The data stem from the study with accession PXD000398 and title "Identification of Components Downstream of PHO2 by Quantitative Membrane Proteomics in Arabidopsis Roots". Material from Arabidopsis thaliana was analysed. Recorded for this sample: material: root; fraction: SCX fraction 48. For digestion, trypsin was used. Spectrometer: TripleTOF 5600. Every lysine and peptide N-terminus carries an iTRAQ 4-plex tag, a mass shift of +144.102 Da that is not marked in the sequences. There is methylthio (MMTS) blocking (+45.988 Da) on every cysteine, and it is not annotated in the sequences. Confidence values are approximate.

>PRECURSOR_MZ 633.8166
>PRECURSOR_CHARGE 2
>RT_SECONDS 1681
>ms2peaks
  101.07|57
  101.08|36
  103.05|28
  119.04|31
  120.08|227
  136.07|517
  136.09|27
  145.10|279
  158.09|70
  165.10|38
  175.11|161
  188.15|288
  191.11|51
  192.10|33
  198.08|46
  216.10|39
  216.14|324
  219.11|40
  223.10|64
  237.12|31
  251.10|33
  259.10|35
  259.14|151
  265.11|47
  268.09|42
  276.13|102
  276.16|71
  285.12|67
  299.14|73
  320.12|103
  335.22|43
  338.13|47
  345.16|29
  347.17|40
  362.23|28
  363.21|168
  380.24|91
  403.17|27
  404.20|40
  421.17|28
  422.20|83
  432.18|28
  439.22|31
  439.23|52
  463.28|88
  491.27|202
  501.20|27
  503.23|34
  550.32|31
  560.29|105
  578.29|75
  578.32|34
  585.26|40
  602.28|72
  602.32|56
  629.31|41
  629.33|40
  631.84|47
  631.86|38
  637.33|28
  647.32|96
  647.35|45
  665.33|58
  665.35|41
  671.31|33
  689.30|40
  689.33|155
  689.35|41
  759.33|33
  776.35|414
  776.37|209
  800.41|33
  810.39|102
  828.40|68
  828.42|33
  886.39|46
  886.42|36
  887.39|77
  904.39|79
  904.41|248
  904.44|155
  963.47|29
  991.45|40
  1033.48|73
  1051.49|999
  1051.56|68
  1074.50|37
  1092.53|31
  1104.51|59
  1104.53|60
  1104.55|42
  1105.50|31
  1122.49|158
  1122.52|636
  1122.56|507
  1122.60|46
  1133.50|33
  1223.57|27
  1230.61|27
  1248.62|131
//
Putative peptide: AFQSSYYTR (secure, 99%)
PTMs: only the fixed ones; Error: +1.9 ppm; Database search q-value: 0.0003; Measured neutral mass: 1265.619 Da
Explained peaks: 136.07 -> Y immonium, 216.14 -> b1, 259.14 -> y2-NH3, 276.16 -> y2, 320.12 -> int(SSY-H2O), 335.22 -> a2, 338.13 -> int(SSY), 345.16 -> y5²⁺, 363.21 -> b2, 422.20 -> y3-NH3, 439.23 -> y3, 463.28 -> a3, 491.27 -> b3, 501.20 -> int(SSYY), 560.29 -> b4-H2O, 578.29 -> b4, 585.26 -> y4-NH3, 602.28 -> y4, 637.33 -> a5, 647.32 -> b5-H2O, 665.33 -> b5, 671.31 -> y5-H2O, 689.33 -> y5, 759.33 -> y6-NH3, 776.35 -> y6, 810.39 -> b6-H2O, 828.40 -> b6, 886.42 -> y7-H2O, 887.39 -> y7-NH3, 904.41 -> y7, 991.45 -> b7, 1033.48 -> y8-H2O, 1051.49 -> y8, 1074.50 -> b8-H2O, 1092.53 -> b8